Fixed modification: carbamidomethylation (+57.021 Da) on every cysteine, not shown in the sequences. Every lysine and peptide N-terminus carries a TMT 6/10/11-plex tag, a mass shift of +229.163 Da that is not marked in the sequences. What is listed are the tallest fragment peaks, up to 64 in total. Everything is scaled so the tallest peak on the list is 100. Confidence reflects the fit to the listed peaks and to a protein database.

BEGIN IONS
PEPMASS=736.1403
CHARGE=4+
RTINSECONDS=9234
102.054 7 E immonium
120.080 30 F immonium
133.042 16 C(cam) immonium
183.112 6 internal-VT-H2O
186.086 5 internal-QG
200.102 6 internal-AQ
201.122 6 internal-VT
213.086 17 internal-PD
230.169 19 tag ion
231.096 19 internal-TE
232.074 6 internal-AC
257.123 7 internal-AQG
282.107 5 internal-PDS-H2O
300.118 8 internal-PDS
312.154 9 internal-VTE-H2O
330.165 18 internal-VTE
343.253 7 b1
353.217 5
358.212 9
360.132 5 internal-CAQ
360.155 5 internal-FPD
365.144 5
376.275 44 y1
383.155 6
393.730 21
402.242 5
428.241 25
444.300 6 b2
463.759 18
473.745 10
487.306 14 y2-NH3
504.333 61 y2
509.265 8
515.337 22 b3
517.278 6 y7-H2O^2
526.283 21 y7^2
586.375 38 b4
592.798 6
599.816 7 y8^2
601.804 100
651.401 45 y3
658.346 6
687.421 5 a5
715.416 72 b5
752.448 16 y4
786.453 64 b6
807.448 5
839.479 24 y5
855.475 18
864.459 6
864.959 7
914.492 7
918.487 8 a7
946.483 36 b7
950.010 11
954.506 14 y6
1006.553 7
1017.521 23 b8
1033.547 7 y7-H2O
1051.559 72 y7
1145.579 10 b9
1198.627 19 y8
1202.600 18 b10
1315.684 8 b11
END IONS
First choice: ITAAEACAQGLVTEVFPDSTFQK
How sure: 99%
Modifications: only the fixed ones | Precursor mass error: +0.4 ppm | Backbone bonds with an ion: 19 of 22 | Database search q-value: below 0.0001 | Protein: Enoyl-CoA delta isomerase 2 (ECI2, A0ABI8A2R4)

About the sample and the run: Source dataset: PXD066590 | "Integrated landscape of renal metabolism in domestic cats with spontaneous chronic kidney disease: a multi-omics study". The sample comes from Felis catus. The sample: material: kidney cortex. Digest: trypsin. Spectrometer: Orbitrap Fusion Lumos.